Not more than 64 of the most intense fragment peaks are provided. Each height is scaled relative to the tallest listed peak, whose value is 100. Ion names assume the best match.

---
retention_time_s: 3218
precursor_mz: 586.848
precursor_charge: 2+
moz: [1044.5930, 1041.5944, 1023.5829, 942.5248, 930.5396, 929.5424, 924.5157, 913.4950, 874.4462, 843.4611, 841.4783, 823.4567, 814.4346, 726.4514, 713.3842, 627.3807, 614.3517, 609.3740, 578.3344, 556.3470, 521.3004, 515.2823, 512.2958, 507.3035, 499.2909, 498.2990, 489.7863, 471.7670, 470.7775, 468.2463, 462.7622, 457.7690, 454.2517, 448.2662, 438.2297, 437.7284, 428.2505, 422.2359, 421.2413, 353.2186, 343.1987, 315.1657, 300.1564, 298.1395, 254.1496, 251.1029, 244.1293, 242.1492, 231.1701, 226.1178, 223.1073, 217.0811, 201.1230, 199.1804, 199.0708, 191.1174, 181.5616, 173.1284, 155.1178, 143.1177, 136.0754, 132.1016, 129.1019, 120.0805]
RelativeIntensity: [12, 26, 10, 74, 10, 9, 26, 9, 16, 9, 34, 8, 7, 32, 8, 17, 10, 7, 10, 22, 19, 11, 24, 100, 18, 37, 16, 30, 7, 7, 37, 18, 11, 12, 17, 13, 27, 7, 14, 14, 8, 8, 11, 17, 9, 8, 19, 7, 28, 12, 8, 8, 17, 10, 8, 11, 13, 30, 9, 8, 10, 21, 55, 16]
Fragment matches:
942.5248 b9
462.7622 b9-18(2+)
841.4783 b8
726.4514 b7
173.1284 internal TV-28
471.7670 b9(2+)
231.1701 y2
428.2505 b4
924.5157 b9-18
1041.5944 b10
512.2958 b10-18(2+)
556.3470 b5
132.1016 y1
244.1293 b2
521.3004 b10(2+)
298.1395 b3-17
201.1230 internal TV
627.3807 b6
421.2413 b8(2+)
1044.5930 y10
226.1178 b2-18
300.1564 internal DAL
578.3344 p-17(2+)
1023.5829 b10-18
217.0811 internal DT
199.0708 internal DT-18
315.1657 b3
609.3740 b6-18
Putative peptide: KDALKAVDTVL (very strong, 99%)
Modified residues: none; Molecular formula: C52H93N13O17; Calculated mass: 1171.6812 Da; Source protein: Glycerophosphocholine cholinephosphodiesterase ENPP6 (ENPP6, Q6UWR7); Residues: 207-217; Taxon: Homo sapiens; Measured neutral mass: 1171.681 Da; Residues the ladder does not order: none

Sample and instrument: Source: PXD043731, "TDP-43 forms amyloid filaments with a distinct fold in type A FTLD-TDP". Source organism: Homo sapiens. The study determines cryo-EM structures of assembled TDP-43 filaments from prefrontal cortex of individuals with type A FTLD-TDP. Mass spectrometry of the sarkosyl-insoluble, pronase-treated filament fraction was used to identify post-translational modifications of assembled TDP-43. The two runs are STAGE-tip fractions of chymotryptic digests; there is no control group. Sarkosyl-insoluble, pronase-treated TDP-43 filaments dissolved in HFIP, reduced, alkylated, chymotrypsin-digested, STAGE-tip fractionated; nanoLC C18 (HSS T3) on Orbitrap Eclipse, DDA HCD MS2. The peptides come from proteins digested with chymotrypsin. Instrument used: Orbitrap Eclipse. Fragmentation used: HCD.